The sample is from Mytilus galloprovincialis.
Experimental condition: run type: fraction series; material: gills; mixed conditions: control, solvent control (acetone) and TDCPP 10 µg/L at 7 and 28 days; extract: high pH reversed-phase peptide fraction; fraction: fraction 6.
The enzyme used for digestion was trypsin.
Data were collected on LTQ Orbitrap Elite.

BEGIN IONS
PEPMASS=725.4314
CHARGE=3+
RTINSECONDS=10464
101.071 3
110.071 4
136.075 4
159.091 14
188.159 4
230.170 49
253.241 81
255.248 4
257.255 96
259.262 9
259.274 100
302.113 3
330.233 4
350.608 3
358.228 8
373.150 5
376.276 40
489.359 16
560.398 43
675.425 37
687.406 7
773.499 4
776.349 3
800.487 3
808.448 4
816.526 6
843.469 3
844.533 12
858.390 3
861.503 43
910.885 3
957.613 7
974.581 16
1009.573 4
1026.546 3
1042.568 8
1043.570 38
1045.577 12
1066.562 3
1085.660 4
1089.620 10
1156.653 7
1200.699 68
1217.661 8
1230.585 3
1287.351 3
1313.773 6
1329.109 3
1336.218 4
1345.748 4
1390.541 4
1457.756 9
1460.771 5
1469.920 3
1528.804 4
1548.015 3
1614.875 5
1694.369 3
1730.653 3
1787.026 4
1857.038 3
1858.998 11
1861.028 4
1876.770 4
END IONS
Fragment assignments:
101.07  imm(Q)
159.09  imm(W)
230.17  tag ion
330.23  a1
358.23  b1
373.15  int. WDA
376.28  y1
489.36  y2
560.40  y3
675.43  y4
816.53  a3
843.47  b10++
844.53  b3
861.50  y5
957.61  b4
974.58  y6
1085.66  b5
1089.62  y7
1200.70  b6
1217.66  y8
1313.77  b7
1614.88  b9
Shortlist:
1. [TMT6plex]-QK[TMT6plex]ELQDIWDALK[TMT6plex] 99%
Mods: a TMT 6/10/11-plex tag on the N-terminus, a TMT 6/10/11-plex tag on K2 and a TMT 6/10/11-plex tag on K12
Elemental formula: C91[13C]12H167N20[15N]3O27
Calculated mass: 2173.2715 Da
Explained intensity: 45%
Bond coverage: 10 of 11
Source protein: Spectrin beta (MGAL_10B018928, A0A8B6F9T9)
Species: Mytilus galloprovincialis
Order not fixed by the main ion series: K2-E3